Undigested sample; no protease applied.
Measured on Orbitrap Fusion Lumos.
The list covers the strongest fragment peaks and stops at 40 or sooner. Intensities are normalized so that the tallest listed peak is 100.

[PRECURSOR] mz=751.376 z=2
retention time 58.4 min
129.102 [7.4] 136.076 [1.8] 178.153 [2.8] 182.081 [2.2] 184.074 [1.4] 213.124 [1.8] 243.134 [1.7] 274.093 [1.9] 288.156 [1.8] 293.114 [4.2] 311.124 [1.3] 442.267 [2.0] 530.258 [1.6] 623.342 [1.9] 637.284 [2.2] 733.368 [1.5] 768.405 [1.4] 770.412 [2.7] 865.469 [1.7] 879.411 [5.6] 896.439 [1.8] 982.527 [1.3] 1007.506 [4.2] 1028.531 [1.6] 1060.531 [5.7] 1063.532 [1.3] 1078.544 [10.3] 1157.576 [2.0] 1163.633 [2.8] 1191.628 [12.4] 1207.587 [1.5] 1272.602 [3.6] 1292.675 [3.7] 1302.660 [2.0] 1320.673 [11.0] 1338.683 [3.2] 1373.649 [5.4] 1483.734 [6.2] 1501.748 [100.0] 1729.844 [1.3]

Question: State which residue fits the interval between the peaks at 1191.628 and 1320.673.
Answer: Difference 129.045, in line with glutamate (E) (residue mass 129.043).

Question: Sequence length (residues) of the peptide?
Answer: It contains 12 residues.

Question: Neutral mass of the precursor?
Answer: Neutral mass = 2 × (m/z − 1.00728) = 1500.737 Da.

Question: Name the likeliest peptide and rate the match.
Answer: KTDEYLEKALEY
ID confidence: very high

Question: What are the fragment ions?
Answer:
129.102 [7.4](none) 136.076 [1.8](immonium Y) 178.153 [2.8](none) 182.081 [2.2](y1) 184.074 [1.4](none) 213.124 [1.8](b2-17) 243.134 [1.7](none) 274.093 [1.9](none) 288.156 [1.8](none) 293.114 [4.2](y2-18) 311.124 [1.3](y2) 442.267 [2.0](int LEKA) 530.258 [1.6](none) 623.342 [1.9](y5) 637.284 [2.2](b5) 733.368 [1.5](none) 768.405 [1.4](none) 770.412 [2.7](none) 865.469 [1.7](y7) 879.411 [5.6](b7) 896.439 [1.8](none) 982.527 [1.3](none) 1007.506 [4.2](b8) 1028.531 [1.6](y8) 1060.531 [5.7](b9-18) 1063.532 [1.3](none) 1078.544 [10.3](b9) 1157.576 [2.0](y9) 1163.633 [2.8](a10) 1191.628 [12.4](b10) 1207.587 [1.5](none) 1272.602 [3.6](y10) 1292.675 [3.7](a11) 1302.660 [2.0](b11-18) 1320.673 [11.0](b11) 1338.683 [3.2](none) 1373.649 [5.4](y11) 1483.734 [6.2](none) 1501.748 [100.0](p) 1729.844 [1.3](none)

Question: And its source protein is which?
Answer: Sphingomyelin phosphodiesterase 4 (SMPD4, Q9NXE4), residues 653 to 664.

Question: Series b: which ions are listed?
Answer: b5, b7, b8, b9, b10 and b11.

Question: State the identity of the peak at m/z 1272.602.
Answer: The ion observed at m/z 1272.602 is y10. It represents the last 10 residues (DEYLEKALEY), charge 1+.